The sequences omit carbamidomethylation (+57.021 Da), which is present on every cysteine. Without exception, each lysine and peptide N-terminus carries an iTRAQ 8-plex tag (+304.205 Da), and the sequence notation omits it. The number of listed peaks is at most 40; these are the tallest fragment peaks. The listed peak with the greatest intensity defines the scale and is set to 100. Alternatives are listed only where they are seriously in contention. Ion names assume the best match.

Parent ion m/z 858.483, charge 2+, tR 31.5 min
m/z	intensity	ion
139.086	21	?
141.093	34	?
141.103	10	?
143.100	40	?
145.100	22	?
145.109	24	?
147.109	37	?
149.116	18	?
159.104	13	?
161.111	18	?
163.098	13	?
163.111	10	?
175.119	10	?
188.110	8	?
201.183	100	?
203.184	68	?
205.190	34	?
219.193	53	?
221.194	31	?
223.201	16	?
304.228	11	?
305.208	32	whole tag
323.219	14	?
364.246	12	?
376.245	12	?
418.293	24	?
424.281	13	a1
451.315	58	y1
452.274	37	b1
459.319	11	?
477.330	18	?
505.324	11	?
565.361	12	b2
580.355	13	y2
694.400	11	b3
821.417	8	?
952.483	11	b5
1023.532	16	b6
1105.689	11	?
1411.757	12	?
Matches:
#1 FLEEEAIEK [0.99]
Mods: only the fixed ones | Calculated monoisotopic mass: 1714.9603 Da | Intensity explained: 22% | Bond coverage: 7 of 8 | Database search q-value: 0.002 | Protein: DUF2488 family protein (MAE_23930, B0JH63) | Neutral mass: 1714.951 Da

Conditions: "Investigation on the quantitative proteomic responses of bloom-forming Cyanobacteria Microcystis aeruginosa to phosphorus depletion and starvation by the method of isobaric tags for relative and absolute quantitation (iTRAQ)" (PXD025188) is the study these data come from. Material from Microcystis aeruginosa was analysed. For digestion, trypsin was used. Mass spectrometer Q Exactive HF, fragmentation HCD.